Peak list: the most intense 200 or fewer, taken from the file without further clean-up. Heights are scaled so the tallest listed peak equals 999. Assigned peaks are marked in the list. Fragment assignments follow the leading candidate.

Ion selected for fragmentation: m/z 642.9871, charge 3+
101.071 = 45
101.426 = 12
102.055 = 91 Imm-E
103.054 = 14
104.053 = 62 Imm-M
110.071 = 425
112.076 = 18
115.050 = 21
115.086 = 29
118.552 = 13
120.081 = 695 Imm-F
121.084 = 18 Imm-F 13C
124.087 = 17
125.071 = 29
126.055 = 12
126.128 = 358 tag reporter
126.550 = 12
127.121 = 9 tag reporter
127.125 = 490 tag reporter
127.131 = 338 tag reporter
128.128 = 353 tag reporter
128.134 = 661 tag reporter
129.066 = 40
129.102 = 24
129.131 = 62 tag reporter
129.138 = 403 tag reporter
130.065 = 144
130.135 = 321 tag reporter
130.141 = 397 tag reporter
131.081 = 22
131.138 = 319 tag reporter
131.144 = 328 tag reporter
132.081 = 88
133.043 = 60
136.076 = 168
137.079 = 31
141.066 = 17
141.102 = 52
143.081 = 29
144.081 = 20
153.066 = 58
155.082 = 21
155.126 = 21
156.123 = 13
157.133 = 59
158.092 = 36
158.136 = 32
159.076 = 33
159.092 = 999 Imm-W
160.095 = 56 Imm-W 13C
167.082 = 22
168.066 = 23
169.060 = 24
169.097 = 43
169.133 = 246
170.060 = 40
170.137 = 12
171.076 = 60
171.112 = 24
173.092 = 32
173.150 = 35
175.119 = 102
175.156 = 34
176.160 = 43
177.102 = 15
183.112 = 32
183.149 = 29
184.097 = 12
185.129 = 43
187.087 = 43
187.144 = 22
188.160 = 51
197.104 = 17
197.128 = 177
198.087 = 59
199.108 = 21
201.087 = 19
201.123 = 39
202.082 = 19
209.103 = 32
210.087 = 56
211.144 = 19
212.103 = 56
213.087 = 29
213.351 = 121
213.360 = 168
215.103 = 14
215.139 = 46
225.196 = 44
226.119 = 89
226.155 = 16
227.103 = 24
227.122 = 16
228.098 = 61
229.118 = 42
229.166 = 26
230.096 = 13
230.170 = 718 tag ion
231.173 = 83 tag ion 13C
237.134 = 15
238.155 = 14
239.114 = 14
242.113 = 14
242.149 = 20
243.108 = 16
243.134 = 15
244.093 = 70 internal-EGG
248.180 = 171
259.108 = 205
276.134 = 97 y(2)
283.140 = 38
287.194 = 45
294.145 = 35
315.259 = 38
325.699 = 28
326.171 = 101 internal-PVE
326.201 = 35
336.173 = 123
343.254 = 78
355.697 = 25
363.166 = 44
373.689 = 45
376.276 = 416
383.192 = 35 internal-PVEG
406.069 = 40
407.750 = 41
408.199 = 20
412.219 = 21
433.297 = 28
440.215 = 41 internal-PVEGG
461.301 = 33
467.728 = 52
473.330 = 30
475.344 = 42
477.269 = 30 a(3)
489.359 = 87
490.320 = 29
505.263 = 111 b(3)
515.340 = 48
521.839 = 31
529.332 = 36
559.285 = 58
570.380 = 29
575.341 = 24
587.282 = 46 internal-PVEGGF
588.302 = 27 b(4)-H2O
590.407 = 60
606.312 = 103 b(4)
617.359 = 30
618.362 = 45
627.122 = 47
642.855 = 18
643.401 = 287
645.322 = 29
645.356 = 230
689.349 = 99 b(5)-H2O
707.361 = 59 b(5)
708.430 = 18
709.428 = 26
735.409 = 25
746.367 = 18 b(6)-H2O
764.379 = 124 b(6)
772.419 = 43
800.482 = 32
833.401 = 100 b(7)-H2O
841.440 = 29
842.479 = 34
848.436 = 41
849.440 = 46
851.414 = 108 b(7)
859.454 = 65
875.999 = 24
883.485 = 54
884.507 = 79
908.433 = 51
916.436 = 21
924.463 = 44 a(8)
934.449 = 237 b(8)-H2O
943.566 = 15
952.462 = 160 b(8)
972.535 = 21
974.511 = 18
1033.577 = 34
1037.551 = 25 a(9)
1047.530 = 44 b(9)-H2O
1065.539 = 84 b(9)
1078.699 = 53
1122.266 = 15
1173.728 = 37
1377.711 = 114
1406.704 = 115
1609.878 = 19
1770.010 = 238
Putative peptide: [+229.1629]-SGMTTGSTLPVEGGFWA
How sure: almost certain, 99%
Theoretical neutral mass: 1925.9396 Da
Share of listed intensity explained: 52%
Backbone bonds with an ion: 8 of 16

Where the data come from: Material from Homo sapiens was analysed. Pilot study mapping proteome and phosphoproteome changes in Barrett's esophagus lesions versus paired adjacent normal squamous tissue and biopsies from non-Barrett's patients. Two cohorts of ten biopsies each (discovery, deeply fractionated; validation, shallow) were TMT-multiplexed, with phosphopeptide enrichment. Recorded for this sample: material: esophageal biopsy; multiplexed: Barrett's esophagus, paired adjacent normal and non-Barrett's control biopsies. The sample was digested using trypsin. Data acquired on Q Exactive HF-X. Processing: isotope clusters collapsed and converted to charge 1; other peaks left as measured.